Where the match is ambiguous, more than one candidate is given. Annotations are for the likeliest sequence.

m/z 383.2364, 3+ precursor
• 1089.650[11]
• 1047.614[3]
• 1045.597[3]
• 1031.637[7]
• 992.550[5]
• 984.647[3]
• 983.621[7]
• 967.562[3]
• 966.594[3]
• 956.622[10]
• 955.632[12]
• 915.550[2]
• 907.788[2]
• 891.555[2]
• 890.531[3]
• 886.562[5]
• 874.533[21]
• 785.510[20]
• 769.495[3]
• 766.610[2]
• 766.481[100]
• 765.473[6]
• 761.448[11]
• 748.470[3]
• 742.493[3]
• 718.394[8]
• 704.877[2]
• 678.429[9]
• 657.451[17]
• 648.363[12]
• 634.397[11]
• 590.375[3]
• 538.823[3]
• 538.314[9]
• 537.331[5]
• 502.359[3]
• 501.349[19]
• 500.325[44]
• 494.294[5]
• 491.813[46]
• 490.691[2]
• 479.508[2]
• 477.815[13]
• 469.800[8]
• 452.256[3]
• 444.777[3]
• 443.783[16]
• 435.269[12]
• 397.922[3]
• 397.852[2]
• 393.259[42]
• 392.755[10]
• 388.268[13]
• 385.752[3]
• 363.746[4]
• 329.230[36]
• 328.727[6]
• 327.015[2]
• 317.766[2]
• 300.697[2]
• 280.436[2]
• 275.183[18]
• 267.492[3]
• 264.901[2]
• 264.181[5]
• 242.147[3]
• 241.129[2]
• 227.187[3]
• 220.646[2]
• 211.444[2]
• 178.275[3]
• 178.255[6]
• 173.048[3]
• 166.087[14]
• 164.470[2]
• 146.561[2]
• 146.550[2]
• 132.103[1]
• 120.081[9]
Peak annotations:
ion	m/z
b8++	491.813
c8++	500.325
c6++	393.259
c5++	329.230
z7	874.533
c6	785.510
c4	501.349
c2	275.183
c5	657.451
c7++	443.783
y1	166.087
c3	388.268
z5	648.363
b7++	435.269
z6	761.448
imm F	120.081
z8+H	1031.637
c7	886.562
b2-NH3	241.129
Proposed sequence: TRILRQTLF (almost certain, 99%)
Modifications: none; Calculated monoisotopic mass: 1146.6873 Da; Error: +0.0 ppm; Share of listed intensity explained: 51%; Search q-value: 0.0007; Taxon: Homo sapiens; Stretches of unproven order: T1-R2

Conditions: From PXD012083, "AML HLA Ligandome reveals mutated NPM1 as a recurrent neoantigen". The sample derives from Homo sapiens. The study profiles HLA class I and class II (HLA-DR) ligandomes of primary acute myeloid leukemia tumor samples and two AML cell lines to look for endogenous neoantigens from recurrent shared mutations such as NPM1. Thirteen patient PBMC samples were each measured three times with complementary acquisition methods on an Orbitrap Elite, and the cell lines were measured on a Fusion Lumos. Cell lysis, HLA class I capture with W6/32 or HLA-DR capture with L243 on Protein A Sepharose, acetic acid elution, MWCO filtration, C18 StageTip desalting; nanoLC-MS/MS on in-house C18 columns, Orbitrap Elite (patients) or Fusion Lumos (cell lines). The sample: clinical group: acute myeloid leukemia; extract: HLA-bound peptides (immunoprecipitation). Protease: none. Spectra were acquired by EThcD fragmentation.